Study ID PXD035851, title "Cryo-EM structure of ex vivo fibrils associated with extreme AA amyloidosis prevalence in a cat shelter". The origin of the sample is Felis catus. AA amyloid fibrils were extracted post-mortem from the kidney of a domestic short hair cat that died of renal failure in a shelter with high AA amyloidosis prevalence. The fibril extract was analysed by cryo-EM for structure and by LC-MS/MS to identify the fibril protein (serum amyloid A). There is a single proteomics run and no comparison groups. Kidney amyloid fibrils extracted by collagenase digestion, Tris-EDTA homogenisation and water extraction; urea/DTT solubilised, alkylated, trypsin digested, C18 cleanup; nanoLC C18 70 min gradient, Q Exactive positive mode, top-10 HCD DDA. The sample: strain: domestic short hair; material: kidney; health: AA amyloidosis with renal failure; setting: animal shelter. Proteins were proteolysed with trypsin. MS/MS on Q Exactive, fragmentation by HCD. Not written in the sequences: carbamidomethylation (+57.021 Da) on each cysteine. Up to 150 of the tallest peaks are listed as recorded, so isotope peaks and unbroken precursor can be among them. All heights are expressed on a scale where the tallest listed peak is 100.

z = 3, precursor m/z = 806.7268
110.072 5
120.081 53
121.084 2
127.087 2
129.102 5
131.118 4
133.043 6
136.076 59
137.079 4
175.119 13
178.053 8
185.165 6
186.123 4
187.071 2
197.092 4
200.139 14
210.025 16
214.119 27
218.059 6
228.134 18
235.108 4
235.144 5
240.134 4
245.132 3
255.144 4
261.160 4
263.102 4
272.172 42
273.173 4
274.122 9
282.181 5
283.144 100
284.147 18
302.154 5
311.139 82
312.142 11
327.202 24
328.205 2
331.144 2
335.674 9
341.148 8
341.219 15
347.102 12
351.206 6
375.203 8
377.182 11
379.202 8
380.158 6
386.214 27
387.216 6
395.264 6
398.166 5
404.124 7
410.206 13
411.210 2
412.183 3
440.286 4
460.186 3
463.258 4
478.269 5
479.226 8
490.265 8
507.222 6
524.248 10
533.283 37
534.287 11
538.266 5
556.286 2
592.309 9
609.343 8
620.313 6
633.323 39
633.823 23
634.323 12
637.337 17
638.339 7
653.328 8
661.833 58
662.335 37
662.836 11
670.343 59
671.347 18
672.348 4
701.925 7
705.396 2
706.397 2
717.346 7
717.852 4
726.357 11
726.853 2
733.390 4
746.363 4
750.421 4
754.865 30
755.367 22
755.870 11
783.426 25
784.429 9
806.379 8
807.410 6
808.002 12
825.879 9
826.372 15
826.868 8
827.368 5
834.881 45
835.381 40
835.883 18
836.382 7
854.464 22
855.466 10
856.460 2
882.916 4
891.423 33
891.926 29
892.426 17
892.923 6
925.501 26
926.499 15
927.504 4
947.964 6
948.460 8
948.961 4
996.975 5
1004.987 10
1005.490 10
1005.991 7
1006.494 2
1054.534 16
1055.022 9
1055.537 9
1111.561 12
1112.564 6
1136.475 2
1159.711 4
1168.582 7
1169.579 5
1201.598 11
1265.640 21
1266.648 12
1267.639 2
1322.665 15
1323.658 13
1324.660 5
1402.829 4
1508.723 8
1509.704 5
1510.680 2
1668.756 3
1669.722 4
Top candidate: FYVNLLCGEGPGGEAALHFNPR, 99%
Chemical formula: C109H160N30O31S
Calculated monoisotopic mass: 2417.1586 Da
Backbone bonds with an ion: 20 of 21
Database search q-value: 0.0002
Observed mass: 2417.159 Da
Residues whose order the peaks leave open: F1-Y2
Peak identities:
- 175.12: y_1
- 272.17: y_2
- 386.21: y_3
- 533.28: y_4
- 670.34: y_5
- 335.67: y_5 2+
- 783.43: y_6
- 854.46: y_7
- 925.50: y_8
- 463.26: y_8 2+
- 1054.53: y_9
- 1111.56: y_10
- 556.29: y_10 2+
- 1168.58: y_11
- 1265.64: y_12
- 633.32: y_12 2+
- 1322.67: y_13
- 661.83: y_13 2+
- 726.36: y_14 2+
- 1508.72: y_15
- 754.87: y_15 2+
- 1668.76: y_16
- 834.88: y_16 2+
- 891.42: y_17 2+
- 947.96: y_18 2+
- 1004.99: y_19 2+
- 311.14: b_2
- 410.21: b_3
- 524.25: b_4
- 637.34: b_5
- 750.42: b_6
- 255.14: y_2-NH3
- 717.35: y_14-H2O 2+
- 825.88: y_16-H2O 2+
- 826.37: y_16-NH3 2+
- 882.92: y_17-NH3 2+
- 507.22: b_4-NH3
- 620.31: b_5-NH3
- 733.39: b_6-NH3
- 283.14: a_2
- 609.34: a_5
- 186.12: VN-CO internal
- 187.07: GE internal
- 200.14: NL-CO internal
- 214.12: VN internal
- 218.06: CG internal
- 228.13: NL internal
- 274.12: LC internal
- 327.20: VNL internal
- 331.14: LCG internal
- 341.15: GEGP internal
- 341.22: NLL internal
- 347.10: CGE internal
- 377.18: YVN internal
- 404.12: CGEG internal
- 412.18: PGGEA internal
- 440.29: VNLL internal
- 460.19: LCGE internal
- 490.27: YVNL internal
- 110.07: imm. H
- 120.08: imm. F
- 133.04: imm. C(cam)
- 136.08: imm. Y
- 121.08: imm. F isotope
- 137.08: imm. Y isotope
- 273.17: y_2 isotope
- 284.15: a_2 isotope
- 312.14: b_2 isotope
- 328.21: VNL internal isotope
- 387.22: y_3 isotope
- 411.21: b_3 isotope
- 534.29: y_4 isotope
- 633.82: y_12 2+ isotope
- 634.32: y_12 2+ 2nd isotope
- 638.34: b_5 isotope
- 662.34: y_13 2+ isotope
- 662.84: y_13 2+ 2nd isotope
- 671.35: y_5 isotope
- 672.35: y_5 2nd isotope
- 717.85: y_14-H2O 2+ isotope
- 726.85: y_14 2+ isotope
- 755.37: y_15 2+ isotope
- 755.87: y_15 2+ 2nd isotope
- 784.43: y_6 isotope
- 826.87: y_16-NH3 2+ isotope
- 827.37: y_16-NH3 2+ 2nd isotope
- 835.38: y_16 2+ isotope
- 835.88: y_16 2+ 2nd isotope
- 836.38: y_16 2+ 3rd isotope
- 855.47: y_7 isotope
- 891.93: y_17 2+ isotope
- 892.43: y_17 2+ 2nd isotope
- 892.92: y_17 2+ 3rd isotope
- 926.50: y_8 isotope
- 927.50: y_8 2nd isotope
- 948.46: y_18 2+ isotope
- 948.96: y_18 2+ 2nd isotope
- 1005.49: y_19 2+ isotope
- 1005.99: y_19 2+ 2nd isotope
- 1006.49: y_19 2+ 3rd isotope
- 1055.54: y_9 isotope
- 1112.56: y_10 isotope
- 1169.58: y_11 isotope
- 1266.65: y_12 isotope
- 1323.66: y_13 isotope
- 1324.66: y_13 2nd isotope